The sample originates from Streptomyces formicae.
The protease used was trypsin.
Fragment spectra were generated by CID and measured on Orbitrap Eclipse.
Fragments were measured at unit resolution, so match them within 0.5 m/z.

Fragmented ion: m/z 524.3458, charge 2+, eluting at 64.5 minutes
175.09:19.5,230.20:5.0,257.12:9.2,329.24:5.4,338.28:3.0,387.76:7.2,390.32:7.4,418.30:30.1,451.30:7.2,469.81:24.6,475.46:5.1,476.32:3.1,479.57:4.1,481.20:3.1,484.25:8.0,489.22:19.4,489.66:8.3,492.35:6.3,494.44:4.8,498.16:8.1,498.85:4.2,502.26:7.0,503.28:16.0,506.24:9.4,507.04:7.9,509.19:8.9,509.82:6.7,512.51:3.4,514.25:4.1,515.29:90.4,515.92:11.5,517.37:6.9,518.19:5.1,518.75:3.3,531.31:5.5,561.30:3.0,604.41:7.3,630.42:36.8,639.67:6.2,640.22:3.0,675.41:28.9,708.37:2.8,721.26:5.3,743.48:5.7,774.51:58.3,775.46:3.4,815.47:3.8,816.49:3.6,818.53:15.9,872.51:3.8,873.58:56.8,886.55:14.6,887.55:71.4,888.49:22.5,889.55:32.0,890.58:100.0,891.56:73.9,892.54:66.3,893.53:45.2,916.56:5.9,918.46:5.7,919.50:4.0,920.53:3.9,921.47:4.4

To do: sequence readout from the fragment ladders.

With a charge of 2+, the precursor at m/z 524.3458 amounts to 1046.677 Da as a neutral molecule.

y series, read from the C-terminus, starting from water plus a proton (19.018):
y1 175.09: +156.07 = R
y? 531.31: +356.22 = unidentified residues
y? 630.42: +99.11 = V
From the last y ion to the intact peptide (MH+): 417.26 = L/I with the terminal +304.21

Start at 1.007 (a proton) and follow the b series from the N-terminus:
b1 418.30: +417.29 = L/I with the terminal +304.21
b2 517.37: +99.07 = V
b3 604.41: +87.04 = S
b4 675.41: +71.00 = A
b5 774.51: +99.10 = V
b6 873.58: +99.07 = V
Interval from the last b ion to the full peptide (MH+ less H2O): 156.09 = R

Matched peptide: [TMTpro]-IVSAVVR. Calculated mass: 1046.677 Da. The ladders do not distinguish L from I.

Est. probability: 98%
Peaks accounted for: 175.09 is y1, 531.31 is y5, 630.42 is y6, 418.30 is b1, 517.37 is b2, 604.41 is b3, 675.41 is b4, 774.51 is b5, 873.58 is b6, 514.25 is y5-NH3, 390.32 is a1, 257.12 is y2-NH3 or y5-H2O²⁺, 515.29 is prec-H2O²⁺, 775.46 is b5 isotope